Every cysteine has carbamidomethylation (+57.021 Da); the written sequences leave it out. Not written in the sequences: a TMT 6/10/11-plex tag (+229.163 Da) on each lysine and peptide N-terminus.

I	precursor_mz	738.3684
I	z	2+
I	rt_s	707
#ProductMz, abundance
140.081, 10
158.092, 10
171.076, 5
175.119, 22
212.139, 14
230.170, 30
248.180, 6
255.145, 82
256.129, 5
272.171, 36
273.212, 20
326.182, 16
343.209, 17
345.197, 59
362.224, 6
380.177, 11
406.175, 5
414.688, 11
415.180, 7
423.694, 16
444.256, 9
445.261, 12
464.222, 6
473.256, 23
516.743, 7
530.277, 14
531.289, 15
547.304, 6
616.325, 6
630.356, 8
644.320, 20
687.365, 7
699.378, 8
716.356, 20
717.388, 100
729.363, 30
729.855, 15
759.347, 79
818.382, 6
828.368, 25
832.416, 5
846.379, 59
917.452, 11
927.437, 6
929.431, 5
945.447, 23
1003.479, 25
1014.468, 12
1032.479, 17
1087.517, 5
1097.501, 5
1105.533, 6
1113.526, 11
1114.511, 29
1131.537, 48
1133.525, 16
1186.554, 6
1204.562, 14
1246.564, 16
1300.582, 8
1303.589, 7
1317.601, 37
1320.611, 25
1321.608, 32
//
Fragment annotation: y1 = 175.119; y2 = 272.171; y3 = 343.209; y4 = 444.256; y5 = 531.289; y6 = 630.356; y7 = 717.388; y8 = 832.416; y10 = 1003.479; y11 = 1131.537; b1 = 345.197; b2 = 473.256; b3 = 530.277; b4 = 644.320; b5 = 759.347; b6 = 846.379; b7 = 945.447; b8 = 1032.479; b9 = 1133.525; b10 = 1204.562; y1-NH3 = 158.092; y2-NH3 = 255.145; y3-NH3 = 326.182; y7-H2O = 699.378; y9-NH3 = 929.431; y11-H2O = 1113.526; y11-NH3 = 1114.511; b6-H2O = 828.368; b7-H2O = 927.437; b8-H2O = 1014.468; b10-H2O = 1186.554; a2 = 445.261; a4 = 616.325; a6 = 818.382; a7 = 917.452; a9 = 1105.533; precursor-H2O++ = 729.363; precursor-NH3++ = 729.855; whole tag = 230.170
Best hit: DQGNDSVSTAPR (99%)
PTMs: only the fixed ones; Formula: C56[13C]4H99N18[15N]O24; Precursor mass error: +0.5 ppm; Share of listed intensity explained: 76%; Backbone bonds with an ion: 11 of 11; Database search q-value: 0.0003; Protein match: Oxidation resistance protein 1 (Oxr1, Q4V8B0); Observed mass: 1474.722 Da; Stretches of unproven order: none

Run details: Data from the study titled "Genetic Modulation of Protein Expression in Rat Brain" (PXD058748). Species of origin: Rattus norvegicus. Sample details: material: whole brain. Proteins were subjected to digestion with trypsin. Recorded with HCD fragmentation (instrument: Orbitrap Fusion).